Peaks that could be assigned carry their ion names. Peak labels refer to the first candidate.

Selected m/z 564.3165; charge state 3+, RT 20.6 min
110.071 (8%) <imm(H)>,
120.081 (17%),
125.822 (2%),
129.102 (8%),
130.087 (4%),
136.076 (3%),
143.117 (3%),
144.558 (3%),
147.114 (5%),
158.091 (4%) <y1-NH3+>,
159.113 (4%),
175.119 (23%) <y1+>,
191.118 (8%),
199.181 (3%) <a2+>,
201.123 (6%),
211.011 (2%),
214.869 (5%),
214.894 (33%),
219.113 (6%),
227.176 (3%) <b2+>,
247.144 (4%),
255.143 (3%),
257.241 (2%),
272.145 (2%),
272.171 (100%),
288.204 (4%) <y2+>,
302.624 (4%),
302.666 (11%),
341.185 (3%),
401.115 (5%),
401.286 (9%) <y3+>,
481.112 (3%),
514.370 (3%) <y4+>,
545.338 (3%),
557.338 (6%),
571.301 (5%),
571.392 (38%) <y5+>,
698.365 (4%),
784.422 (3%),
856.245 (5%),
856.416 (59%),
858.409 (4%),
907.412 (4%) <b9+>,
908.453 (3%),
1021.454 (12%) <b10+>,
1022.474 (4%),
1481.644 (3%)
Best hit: ILNHGEAGDNVGLLLR, probability 99%
Modified residues: none | Chemical formula: C73H123N23O23 | Precursor mass error: +6.8 ppm | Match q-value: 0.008 | Source protein: Elongation factor Tu (LOC100829675, I1GKU6)

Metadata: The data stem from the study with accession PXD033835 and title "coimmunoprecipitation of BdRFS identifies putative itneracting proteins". The origin of the sample is Brachypodium distachyon. Recorded for this sample: material: leaf; health: healthy; extract: co-immunoprecipitation eluate, in-gel trypsin digest. Peptides were generated by digestion with trypsin. For these measurements the instrument was Q Exactive HF and fragmentation was done by HCD.